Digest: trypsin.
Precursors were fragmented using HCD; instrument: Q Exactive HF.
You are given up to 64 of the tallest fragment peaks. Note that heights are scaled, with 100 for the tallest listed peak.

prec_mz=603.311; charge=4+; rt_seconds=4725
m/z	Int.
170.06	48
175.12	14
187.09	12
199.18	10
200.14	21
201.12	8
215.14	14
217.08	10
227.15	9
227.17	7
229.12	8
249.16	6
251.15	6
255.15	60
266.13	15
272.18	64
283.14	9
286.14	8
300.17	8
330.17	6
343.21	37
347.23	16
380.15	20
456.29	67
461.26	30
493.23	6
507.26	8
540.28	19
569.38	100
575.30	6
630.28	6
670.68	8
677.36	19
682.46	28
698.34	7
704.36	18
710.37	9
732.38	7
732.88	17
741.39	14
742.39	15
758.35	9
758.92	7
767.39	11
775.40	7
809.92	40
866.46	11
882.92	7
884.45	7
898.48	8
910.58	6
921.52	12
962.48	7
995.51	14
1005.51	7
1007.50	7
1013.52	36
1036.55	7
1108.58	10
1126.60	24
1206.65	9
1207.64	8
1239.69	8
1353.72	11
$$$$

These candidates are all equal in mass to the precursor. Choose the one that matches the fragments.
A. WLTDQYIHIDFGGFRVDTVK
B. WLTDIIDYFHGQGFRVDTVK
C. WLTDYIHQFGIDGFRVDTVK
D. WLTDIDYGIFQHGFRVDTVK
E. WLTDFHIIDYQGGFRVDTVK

WLTDYIHQFGIDGFRVDTVK (C). b and y ions matched in the spectrum: 9 for A, 7 for B, 15 for C, 7 for D and 7 for E.

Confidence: almost certain
Peak identities: {"a2": 272.18, "GID internal": 286.14, "b2": 300.17, "LTD internal": 330.17, "y3": 347.23, "TDY internal": 380.15, "y8++": 461.26, "LTDY internal": 493.23, "y14+++": 540.28, "y17+++": 670.68, "y12++": 677.36, "y18+++": 704.36, "y13-H2O++": 732.38, "y13-NH3++": 732.88, "y13++": 741.39, "y14++": 809.92, "y15++": 866.46, "y8": 921.52, "y17++": 1005.51, "y9": 1036.55, "y11": 1206.65, "y12": 1353.72}
Further peaks fit a co-eluting peptide: EIDKELGIDLIILAPR/3 at m/z 603.36, with y1 175.12, y3 343.21, y4 456.29, y5 569.38, y6 682.46, b8 898.48, y8 910.58, b9 1013.52, b10 1126.60, b11 1239.69